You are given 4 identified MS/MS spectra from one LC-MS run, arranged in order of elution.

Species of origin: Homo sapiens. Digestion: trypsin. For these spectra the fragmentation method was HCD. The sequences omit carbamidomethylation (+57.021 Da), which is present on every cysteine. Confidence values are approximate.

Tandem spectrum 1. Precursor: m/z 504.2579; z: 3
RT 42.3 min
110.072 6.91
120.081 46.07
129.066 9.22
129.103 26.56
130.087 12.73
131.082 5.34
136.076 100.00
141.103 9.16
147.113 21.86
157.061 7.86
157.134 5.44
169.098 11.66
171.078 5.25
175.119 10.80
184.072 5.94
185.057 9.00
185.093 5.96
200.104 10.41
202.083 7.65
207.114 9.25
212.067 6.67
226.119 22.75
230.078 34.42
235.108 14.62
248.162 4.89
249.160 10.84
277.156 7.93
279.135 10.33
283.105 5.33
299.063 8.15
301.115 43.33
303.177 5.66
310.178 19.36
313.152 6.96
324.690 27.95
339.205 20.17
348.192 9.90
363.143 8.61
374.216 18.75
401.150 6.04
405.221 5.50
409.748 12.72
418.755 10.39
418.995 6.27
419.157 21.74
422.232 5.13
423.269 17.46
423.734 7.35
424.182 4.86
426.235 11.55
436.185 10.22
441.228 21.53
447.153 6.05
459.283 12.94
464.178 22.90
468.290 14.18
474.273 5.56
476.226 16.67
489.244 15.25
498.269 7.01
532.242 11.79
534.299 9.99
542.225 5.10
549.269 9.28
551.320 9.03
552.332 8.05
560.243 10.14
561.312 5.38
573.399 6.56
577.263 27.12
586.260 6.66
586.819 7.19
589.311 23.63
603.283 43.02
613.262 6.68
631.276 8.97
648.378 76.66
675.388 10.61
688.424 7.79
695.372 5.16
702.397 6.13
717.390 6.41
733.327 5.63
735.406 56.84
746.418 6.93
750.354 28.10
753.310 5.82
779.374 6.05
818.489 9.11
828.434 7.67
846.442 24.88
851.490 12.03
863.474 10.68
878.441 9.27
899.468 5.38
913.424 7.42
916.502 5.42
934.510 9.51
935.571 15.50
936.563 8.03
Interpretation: NN[Deamidated]AYLAQSPQLYK 85%; else N[Deamidated]NAYLAQSPQLYK 10%
These differ only in where the modification sits.
Fragment annotation, assuming the first: y1 +K = 147.113, y2 +Y = 310.178, y4 +QL = 551.320, y5 +P = 648.378, y5²⁺ = 324.690, y6 +S = 735.406, y8 +AQ = 934.510, b2 +NN[Deamidated] = 230.078, b3 +A = 301.115, b4 +Y = 464.178, b5 +L = 577.263, y1-H2O = 129.103, y1-NH3 = 130.087, y4-NH3 = 534.299, y6-H2O = 717.390, y7-NH3 = 846.442, b2-H2O = 212.067, b3-H2O = 283.105, b4-NH3 = 447.153, b5-NH3 = 560.243, b6-NH3 = 631.276, a2 = 202.083, a4 = 436.185, a5 = 549.269, int SP = 185.093, int AQ = 200.104, int AY-CO = 207.114, int PQ = 226.119, int AY = 235.108, int YL-CO = 249.160, int YL = 277.156, int QSP = 313.152, int PQL = 339.205, int AYL = 348.192, int SPQL = 426.235, immonium Y = 136.076

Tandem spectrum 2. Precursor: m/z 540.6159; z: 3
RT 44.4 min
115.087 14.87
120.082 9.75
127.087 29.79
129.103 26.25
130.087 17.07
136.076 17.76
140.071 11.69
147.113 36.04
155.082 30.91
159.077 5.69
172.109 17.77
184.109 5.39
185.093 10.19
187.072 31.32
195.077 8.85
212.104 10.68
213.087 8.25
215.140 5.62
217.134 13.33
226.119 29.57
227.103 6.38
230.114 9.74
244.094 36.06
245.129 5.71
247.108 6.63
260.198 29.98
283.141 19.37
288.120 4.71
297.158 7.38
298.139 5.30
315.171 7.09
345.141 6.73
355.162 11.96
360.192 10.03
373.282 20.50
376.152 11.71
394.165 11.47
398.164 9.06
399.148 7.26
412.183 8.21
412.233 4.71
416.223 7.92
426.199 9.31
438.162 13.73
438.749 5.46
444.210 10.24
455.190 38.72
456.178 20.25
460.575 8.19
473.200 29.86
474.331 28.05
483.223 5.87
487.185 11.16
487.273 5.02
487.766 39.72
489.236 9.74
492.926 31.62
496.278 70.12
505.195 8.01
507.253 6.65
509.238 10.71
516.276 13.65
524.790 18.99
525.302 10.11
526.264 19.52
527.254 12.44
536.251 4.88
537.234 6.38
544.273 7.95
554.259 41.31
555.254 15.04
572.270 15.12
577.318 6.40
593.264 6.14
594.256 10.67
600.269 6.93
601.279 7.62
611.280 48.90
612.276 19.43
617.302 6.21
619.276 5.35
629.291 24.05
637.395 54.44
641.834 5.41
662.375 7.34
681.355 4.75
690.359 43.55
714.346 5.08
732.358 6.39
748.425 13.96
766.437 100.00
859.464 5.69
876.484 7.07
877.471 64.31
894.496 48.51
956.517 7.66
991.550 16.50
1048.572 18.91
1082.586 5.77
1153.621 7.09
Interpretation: QTGEGVGPQEYTLLK 99%
Fragment annotation: y1 +K = 147.113, y2 +L = 260.198, y3 +L = 373.282, y4 +T = 474.331, y5 +Y = 637.395, y6 +E = 766.437, y7 +Q = 894.496, y8 +P = 991.550, y8²⁺ = 496.278, y9 +G = 1048.572, y9²⁺ = 524.790, b2 +QT = 230.114, b5 +GEG = 473.200, b6 +V = 572.270, b7 +G = 629.291, y1-H2O = 129.103, y1-NH3 = 130.087, y6-H2O = 748.425, y7-H2O = 876.484, y7-NH3 = 877.471, y7-H2O²⁺ = 438.749, y8-H2O²⁺ = 487.273, y8-NH3²⁺ = 487.766, y9-NH3²⁺ = 516.276, b2-H2O = 212.104, b2-NH3 = 213.087, b4-NH3 = 399.148, b5-H2O = 455.190, b5-NH3 = 456.178, b6-H2O = 554.259, b7-H2O = 611.280, a6 = 544.273, int GP-CO = 127.087, int GP = 155.082, int TG = 159.077, int GE = 187.072, int TL = 215.140, int PQ = 226.119, int GEG = 244.094, int GPQ = 283.141, int TGE = 288.120, int TGEG = 345.141, int PQE = 355.162, int EYT-H2O = 376.152, int EYT = 394.165, int GPQE = 412.183, int PQEYT = 619.276, int PQEYTL = 732.358, immonium Y = 136.076

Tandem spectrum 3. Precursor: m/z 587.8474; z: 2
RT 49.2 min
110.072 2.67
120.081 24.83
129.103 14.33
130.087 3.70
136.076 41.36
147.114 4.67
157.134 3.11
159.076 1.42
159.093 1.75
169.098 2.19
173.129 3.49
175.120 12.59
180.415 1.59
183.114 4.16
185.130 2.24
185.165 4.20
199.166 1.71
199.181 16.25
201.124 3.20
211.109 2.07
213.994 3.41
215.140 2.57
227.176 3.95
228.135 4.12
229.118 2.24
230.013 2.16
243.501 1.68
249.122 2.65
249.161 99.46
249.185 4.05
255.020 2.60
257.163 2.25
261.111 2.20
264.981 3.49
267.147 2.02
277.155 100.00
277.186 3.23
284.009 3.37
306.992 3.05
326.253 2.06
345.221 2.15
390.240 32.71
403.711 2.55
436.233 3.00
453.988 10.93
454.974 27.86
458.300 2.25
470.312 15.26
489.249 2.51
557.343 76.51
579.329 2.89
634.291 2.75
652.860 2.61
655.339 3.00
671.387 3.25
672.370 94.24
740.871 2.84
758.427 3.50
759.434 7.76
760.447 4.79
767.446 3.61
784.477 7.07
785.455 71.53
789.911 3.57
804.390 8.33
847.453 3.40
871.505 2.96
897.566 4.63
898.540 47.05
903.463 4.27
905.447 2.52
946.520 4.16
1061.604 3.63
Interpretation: LYLIN[Deamidated]SPVVR 99%
Fragment annotation: y1 +R = 175.120, y4 +PVV = 470.312, y5 +S = 557.343, y6 +N[Deamidated] = 672.370, y7 +I = 785.455, y8 +L = 898.540, y9 +Y = 1061.604, b2 +LY = 277.155, b3 +L = 390.240, y2-NH3 = 257.163, y6-NH3 = 655.339, y7-H2O = 767.446, a2 = 249.161, precursor-NH3²⁺ = 579.329, int LI-CO = 199.181, int IN[Deamidated]-CO = 201.124, int LI = 227.176, int IN[Deamidated] = 229.118, immonium Y = 136.076

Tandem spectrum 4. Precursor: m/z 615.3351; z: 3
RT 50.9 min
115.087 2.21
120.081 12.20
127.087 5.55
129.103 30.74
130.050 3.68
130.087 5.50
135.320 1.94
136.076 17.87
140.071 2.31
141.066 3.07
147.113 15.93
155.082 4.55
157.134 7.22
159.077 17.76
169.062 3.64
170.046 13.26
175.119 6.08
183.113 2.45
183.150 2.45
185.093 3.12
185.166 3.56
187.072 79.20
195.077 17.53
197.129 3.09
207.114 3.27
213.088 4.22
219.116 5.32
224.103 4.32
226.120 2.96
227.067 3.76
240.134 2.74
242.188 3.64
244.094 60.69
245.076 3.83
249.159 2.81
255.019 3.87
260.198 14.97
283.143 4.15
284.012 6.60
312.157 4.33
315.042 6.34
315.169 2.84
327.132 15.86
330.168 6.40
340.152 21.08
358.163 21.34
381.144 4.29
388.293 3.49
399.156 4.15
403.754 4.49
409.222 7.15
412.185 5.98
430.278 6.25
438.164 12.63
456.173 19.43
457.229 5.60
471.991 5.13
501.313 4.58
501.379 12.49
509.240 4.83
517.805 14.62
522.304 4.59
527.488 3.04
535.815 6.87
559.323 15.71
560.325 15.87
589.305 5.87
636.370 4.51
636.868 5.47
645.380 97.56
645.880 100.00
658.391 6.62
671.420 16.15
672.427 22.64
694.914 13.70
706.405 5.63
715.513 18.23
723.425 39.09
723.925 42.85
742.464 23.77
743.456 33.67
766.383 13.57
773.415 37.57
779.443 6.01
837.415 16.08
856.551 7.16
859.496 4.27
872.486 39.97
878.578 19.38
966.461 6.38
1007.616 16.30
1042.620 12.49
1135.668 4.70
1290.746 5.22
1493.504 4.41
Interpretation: [Gln->pyro-Glu]-QTGEGVGPQEYTLLKLK 99%
Fragment annotation: y1 +K = 147.113, y2 +L = 260.198, y3 +K = 388.293, y4 +L = 501.379, y6 +TL = 715.513, y7 +Y = 878.578, y8 +E = 1007.616, y9 +Q = 1135.668, y11²⁺ +GP = 645.380, y12²⁺ +V = 694.914, y13²⁺ +G = 723.425, b2 +[Gln->pyro-Glu]-QT = 213.088, b4 +GE = 399.156, b5 +G = 456.173, y1-H2O = 129.103, y1-NH3 = 130.087, y2-H2O = 242.188, y11-H2O²⁺ = 636.370, y11-NH3²⁺ = 636.868, y14-NH3²⁺ = 779.443, b2-H2O = 195.077, b4-H2O = 381.144, b5-H2O = 438.164, a2 = 185.093, int GEG = 244.094, int GPQ = 283.143, int GPQE = 412.185, immonium Y = 136.076, y11²⁺ isotope = 645.880, y13²⁺ isotope = 723.925